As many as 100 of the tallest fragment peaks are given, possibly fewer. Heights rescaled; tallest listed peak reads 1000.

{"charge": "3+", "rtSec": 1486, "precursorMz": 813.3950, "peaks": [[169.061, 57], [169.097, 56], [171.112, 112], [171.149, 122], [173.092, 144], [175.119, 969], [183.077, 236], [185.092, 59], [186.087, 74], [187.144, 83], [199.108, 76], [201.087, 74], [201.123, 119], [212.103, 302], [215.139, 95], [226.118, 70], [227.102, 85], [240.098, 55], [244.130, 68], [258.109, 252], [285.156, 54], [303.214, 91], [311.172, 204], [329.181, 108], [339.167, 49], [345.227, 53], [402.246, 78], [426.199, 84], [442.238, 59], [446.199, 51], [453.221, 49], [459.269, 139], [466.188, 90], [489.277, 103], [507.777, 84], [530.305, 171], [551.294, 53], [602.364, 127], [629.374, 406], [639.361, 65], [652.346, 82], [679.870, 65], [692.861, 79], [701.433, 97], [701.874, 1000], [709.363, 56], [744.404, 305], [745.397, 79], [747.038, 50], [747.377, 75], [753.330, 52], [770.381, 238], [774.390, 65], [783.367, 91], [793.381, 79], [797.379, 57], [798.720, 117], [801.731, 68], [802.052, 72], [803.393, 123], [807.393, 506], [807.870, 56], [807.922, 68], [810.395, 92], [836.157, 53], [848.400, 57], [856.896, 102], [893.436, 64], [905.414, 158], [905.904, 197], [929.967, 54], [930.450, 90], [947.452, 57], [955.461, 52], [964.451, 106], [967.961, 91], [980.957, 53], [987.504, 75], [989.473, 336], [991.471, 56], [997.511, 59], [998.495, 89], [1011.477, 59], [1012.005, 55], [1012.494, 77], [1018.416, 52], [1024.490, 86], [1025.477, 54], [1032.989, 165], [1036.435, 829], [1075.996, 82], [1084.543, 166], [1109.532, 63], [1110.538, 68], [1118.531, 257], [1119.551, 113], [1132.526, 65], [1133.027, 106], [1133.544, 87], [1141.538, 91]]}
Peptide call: EAGVSPNFPDTSLSNRDVAGGGLR with a sodium ion in place of a proton (+21.982 Da); the site is not settled (prob. 90%)
Organism: Nitrospira moscoviensis | Neutral mass: 2437.163 Da
Fragment assignments: internal VA 171.11, a2 173.09, y1 175.12, b2-H2O 183.08, internal SP 185.09, internal AGG 186.09, b2 201.09, internal SL 201.12, internal PN 212.10, internal GVS-H2O 226.12, b3-H2O 240.10, internal GVS 244.13, b3 258.11, internal VAGG 285.16, b4-H2O 339.17, y3 345.23, y4 402.25, b5-H2O 426.20, y5-NH3 442.24, y5 459.27, y10^2 507.78, y6 530.31, y11^2 551.29, y7 629.37, y14-H2O^2 692.86, y14^2 701.87, y8 744.40, y15^2 770.38, p-H2O^3 807.39, y16-NH3^2 810.40, b17^2 905.41, y19-NH3^2 989.47, y10-NH3 997.51, b10-H2O 1018.42, y20-NH3^2 1032.99, b10 1036.44, b22^2 1076.00, y11-NH3 1084.54, y22-H2O^2 1110.54, y22^2 1119.55, b23^2 1132.53, b23^2 iso1 1133.03

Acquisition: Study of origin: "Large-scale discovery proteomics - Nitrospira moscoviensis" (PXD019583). Sample species: Nitrospira moscoviensis. Recorded for this sample: strain: M-1; genome: NZ_CP011801.1; material: cells; medium: NOB mineral salts medium with nitrite; setting: membrane bioreactor, steady state; extract: membrane protein fraction (DDM solubilised). Proteolytic enzyme: trypsin. What were the spectra measured on? Q Exactive.